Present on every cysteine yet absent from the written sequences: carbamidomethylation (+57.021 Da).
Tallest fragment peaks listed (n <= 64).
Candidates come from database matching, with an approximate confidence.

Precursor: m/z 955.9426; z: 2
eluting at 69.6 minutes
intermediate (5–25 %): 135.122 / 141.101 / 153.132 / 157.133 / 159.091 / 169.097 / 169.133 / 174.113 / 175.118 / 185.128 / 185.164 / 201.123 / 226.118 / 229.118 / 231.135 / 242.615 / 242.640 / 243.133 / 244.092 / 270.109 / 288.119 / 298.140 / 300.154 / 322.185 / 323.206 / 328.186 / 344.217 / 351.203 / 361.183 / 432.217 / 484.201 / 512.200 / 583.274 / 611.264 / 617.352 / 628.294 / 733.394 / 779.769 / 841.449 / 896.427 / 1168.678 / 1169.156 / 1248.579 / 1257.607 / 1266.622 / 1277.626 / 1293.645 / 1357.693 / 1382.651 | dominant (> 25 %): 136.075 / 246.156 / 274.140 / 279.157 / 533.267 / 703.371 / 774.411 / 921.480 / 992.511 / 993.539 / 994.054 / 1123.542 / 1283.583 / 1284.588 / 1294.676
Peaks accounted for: 157.13 [a2] | 175.12 [y1] | 185.13 [b2] | 201.12 [int. LD-28] | 229.12 [int. LD] | 246.16 [y2] | 270.11 [int. TAD-18] | 288.12 [int. TAD] | 300.15 [b3] | 361.18 [y3] | 432.22 [y4] | 512.20 [b5-17] | 533.27 [y5] | 611.26 [b6-17] | 628.29 [b6] | 703.37 [y7] | 774.41 [y8] | 921.48 [y9] | 992.51 [y10] | 1123.54 [y11] | 1283.58 [y12] | 1284.59 [y12 iso1] | 1382.65 [y13]
ID: ALDDNVCMAFAGLTADAR
Probability correct: 99%
Monoisotopic mass: 1909.8662 Da | Precursor error: +2.3 ppm | Share of listed intensity explained: 55% | Backbone bonds with an ion: 14 of 17 | Protein match: Proteasome subunit alpha type-7 (PSMA7, O14818) | Position in protein: 64-81 | Species: Homo sapiens

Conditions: Sample origin: Homo sapiens. Experimental condition: strain: HCA2-hTert; material: primary fibroblasts; genotype: ATG7 knockout; treatment: heavy SILAC labeling (13C6 Arg, 13C6 Lys); time: 4 days of labeling; medium: SILAC MEM with 15% dialyzed FBS; setting: confluent quiescent culture. Fragmentation = HCD.